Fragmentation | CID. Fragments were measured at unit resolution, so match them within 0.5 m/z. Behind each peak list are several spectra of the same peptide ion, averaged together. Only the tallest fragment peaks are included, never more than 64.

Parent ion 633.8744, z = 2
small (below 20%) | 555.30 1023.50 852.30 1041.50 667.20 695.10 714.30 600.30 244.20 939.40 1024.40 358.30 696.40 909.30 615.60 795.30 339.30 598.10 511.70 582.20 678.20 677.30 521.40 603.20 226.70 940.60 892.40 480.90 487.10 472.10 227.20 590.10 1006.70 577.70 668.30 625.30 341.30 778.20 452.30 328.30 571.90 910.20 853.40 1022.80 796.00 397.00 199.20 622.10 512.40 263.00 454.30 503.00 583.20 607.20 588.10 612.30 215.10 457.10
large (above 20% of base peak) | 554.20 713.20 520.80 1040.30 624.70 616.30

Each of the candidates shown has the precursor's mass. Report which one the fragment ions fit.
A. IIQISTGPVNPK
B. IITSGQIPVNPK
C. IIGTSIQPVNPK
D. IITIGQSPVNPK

Choose B, IITSGQIPVNPK. Series b and y, matched ions: 12 for A, 18 for B, 14 for C and 13 for D.

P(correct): 0.99
Assigned peaks: 244.20 [y2]; 397.00 [b4-H2O]; 457.10 [y4]; 472.10 [b5]; 520.80 [y10^2]; 554.20 [y5]; 555.30 [y5 iso1]; 582.20 [b6-H2O]; 600.30 [b6]; 624.70 [parent-H2O^2]; 667.20 [y6]; 668.30 [y6 iso1]; 695.10 [b7-H2O]; 696.40 [b7-NH3]; 713.20 [b7]; 714.30 [b7 iso1]; 795.30 [y7]; 852.30 [y8]; 853.40 [y8 iso1]; 892.40 [b9-NH3]; 909.30 [b9]; 910.20 [b9 iso1]; 939.40 [y9]; 940.60 [y9 iso1]; 1023.50 [b10]; 1024.40 [b10 iso1]; 1040.30 [y10]; 1041.50 [y10 iso1]